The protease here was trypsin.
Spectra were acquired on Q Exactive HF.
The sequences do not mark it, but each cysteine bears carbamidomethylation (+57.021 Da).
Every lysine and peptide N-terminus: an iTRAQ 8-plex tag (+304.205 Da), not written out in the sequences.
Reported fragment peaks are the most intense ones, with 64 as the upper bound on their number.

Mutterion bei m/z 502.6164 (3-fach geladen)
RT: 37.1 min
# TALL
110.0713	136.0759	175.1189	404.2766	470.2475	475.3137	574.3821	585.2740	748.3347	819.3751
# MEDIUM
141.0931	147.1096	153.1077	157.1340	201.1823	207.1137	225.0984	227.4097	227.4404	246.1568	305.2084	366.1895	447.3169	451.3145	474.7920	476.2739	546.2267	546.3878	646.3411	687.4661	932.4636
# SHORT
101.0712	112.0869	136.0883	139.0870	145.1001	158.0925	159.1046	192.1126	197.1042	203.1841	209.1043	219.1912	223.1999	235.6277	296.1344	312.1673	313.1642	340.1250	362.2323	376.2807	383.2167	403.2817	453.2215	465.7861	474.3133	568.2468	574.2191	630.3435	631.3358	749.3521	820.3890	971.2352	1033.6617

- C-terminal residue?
  R, arginine.

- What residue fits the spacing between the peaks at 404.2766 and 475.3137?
  The separation is 71.0371, consistent with alanine (A) at residue mass 71.0371.

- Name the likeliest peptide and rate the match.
  VAVLAYDSHAR
Est. probability: 99%

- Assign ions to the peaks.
  110.0713 is immonium H, 112.0869 is immonium R-NH3, 136.0759 is immonium Y, 158.0925 is y(1)-NH3, 175.1189 is y(1), 192.1126 is y(3)++, 197.1042 is SH-CO internal, 209.1043 is HA internal, 225.0984 is SH internal, 235.6277 is y(4)++, 246.1568 is y(2), 296.1344 is SHA internal, 340.1250 is DSH internal, 366.1895 is y(3)-NH3, 376.2807 is a(1), 383.2167 is y(3), 404.2766 is b(1), 447.3169 is a(2), 453.2215 is y(4)-NH3, 470.2475 is y(4), 475.3137 is b(2), 546.3878 is a(3), 568.2468 is y(5)-NH3, 574.3821 is b(3), 585.2740 is y(5), 687.4661 is b(4), 748.3347 is y(6), 819.3751 is y(7), 932.4636 is y(8)

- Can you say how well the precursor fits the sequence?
  The calculated m/z comes out at 502.6174, for an error of -2.1 ppm.

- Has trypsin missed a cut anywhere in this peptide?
  There are none.

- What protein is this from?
  Collagen type VI alpha 6 chain (COL6A6, A0A452F6E4), residues 1794 to 1804; number of other genes with the same peptide: 1.

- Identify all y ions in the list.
  y1, y2, y3, y4, y5, y6, y7 and y8.